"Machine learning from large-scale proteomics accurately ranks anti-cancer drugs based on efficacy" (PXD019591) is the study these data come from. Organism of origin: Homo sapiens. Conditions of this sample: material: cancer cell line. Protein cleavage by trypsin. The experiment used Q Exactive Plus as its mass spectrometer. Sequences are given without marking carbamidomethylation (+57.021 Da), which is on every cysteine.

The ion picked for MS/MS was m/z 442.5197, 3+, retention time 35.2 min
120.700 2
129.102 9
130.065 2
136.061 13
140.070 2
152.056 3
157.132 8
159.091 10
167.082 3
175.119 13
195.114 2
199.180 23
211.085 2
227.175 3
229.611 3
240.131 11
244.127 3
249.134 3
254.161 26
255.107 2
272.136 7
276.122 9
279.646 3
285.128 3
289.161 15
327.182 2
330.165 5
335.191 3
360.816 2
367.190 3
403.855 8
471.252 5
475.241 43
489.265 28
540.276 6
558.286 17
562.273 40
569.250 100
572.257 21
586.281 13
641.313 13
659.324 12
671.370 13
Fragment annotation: y1 +R at 175.119, y2 +N at 289.161, y3 +W at 475.241, y4 +S at 562.273, y5 +P at 659.324, y5^2 at 330.165, b2 +RP at 254.161, y2-NH3 at 272.136, y3-NH3^2 at 229.611, y5-H2O at 641.313, b3-H2O at 367.190, b5-H3PO4 at 569.250, b5-H3PO4^2 at 285.128, W immonium at 159.091
Top hit: RPMS[Phospho]DPSWNR (confidence 0.99)
Formula: C52H81N18O19PS | Calculated monoisotopic mass: 1324.5384 Da | Error: -0.8 ppm | Share of listed intensity explained: 57% | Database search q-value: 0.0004 | Protein: GTPase-activating protein and VPS9 domain-containing protein 1 (GAPVD1, Q14C86) | Residues: 911-920 | Species: Homo sapiens